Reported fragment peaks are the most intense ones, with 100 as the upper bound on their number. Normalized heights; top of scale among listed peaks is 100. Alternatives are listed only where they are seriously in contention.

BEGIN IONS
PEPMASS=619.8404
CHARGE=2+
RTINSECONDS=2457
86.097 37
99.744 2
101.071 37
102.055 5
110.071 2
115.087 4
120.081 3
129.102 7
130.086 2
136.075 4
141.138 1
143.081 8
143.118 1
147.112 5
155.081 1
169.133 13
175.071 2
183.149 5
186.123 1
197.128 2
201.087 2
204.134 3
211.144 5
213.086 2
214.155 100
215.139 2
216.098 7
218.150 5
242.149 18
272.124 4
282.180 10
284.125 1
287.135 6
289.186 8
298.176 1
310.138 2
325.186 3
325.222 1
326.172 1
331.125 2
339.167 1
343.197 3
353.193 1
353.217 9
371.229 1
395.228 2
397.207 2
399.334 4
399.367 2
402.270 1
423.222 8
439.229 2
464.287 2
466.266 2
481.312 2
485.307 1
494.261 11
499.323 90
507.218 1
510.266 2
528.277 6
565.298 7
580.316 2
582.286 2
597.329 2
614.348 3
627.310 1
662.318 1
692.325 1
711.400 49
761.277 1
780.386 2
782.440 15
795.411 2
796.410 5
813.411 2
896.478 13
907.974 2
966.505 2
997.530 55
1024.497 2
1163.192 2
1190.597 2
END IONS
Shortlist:
* (cam)-AITNAPDPLAAK - 0.65
* other - 0.35
Peak assignments: 214.155 a(2); 499.323 y(5); 997.530 y(10); 711.400 y(7); 101.071 a(1); 86.097 Imm-L/I; 242.149 b(2); 782.440 y(8); 896.478 y(9); 494.261 PDPLA internal; 282.180 PLA internal; 353.217 PLAA internal; 143.081 AA internal; 423.222 PDPL internal; 289.186 y(3); 129.102 y(1)-H2O; 216.098 TN internal; 565.298 PDPLAA internal; 528.277 b(5); 287.135 TNA internal; 147.112 y(1); 218.150 y(2); 183.149 PL-CO internal; 211.144 PL internal; 115.087 AA-CO internal; 325.186 b(3)-H2O; 614.348 y(6); 343.197 b(3); 130.086 y(1)-NH3; 439.229 b(4)-H2O; 510.266 b(5)-H2O; 215.139 IT internal; 213.086 PD internal; 197.128 IT-H2O internal; 310.138 PDP internal; 397.207 DPLA internal; 402.270 y(4); 326.172 DPL internal; 284.125 APD internal

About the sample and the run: The biological material was derived from Schistosoma mansoni. The sample: material: esophageal fragment of adult worm; time: adult, 45 days after mouse infection. The enzyme used for digestion was trypsin. Spectra were acquired on Q Exactive HF.